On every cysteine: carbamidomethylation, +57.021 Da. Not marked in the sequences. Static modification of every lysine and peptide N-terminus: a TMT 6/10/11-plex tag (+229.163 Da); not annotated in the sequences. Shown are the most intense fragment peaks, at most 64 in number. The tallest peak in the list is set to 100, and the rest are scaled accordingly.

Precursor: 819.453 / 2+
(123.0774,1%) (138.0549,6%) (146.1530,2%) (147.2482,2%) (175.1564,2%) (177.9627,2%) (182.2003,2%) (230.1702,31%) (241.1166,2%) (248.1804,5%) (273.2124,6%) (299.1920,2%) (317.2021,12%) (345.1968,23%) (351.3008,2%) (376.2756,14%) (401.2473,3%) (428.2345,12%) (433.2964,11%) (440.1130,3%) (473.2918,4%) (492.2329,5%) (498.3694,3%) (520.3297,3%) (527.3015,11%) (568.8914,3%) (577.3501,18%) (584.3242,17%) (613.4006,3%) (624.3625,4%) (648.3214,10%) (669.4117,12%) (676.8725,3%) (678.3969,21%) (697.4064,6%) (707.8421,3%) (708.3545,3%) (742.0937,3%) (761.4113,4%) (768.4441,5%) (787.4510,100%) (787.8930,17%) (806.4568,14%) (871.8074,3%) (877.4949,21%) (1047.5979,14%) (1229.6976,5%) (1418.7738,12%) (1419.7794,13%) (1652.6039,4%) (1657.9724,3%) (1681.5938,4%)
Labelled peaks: 376.28 is y1 +K; 433.30 is y2 +G; 520.33 is y3 +S; 577.35 is y4 +G; 678.40 is y5 +T; 806.46 is y6 +Q; 877.49 is y7 +A; 1047.60 is y9 +GI; 345.20 is b1 +D; 492.23 is b2 +M[Oxidation]; 648.32 is b4 +VG; 761.41 is b5 +I; 1229.70 is y11-CH4SO; 428.23 is b2-CH4SO; 527.30 is b3-CH4SO; 584.32 is b4-CH4SO; 697.41 is b5-CH4SO; 768.44 is b6-CH4SO; 317.20 is a1; 787.45 is parent-CH4SO 2+; 230.17 is cleaved tag
Proposed peptides:
1. DM[Oxidation]VGIAQTGSGK 99%
Bonds covered: 11 of 11 | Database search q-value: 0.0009 | Protein: Probable ATP-dependent RNA helicase DDX17 (DDX17, Q92841) | Location: 210-221 | Protein's organism: Homo sapiens | Observed mass: 1636.891 Da | Order taken from the database: none

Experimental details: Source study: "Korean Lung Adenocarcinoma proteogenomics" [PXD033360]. The sample is from Homo sapiens. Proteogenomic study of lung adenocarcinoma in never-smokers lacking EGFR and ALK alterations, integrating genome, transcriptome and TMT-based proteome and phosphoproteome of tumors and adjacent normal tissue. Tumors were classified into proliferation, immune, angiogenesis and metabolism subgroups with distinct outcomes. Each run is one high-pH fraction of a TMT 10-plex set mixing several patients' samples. Sample conditions: material: lung tissue; clinical group: never-smoker lung adenocarcinoma without EGFR or ALK alteration; extract: tryptic peptides, high-pH reversed-phase fraction, global proteome; fraction: 11. The peptides result from digestion with trypsin. MS/MS on Q Exactive, fragmentation by HCD.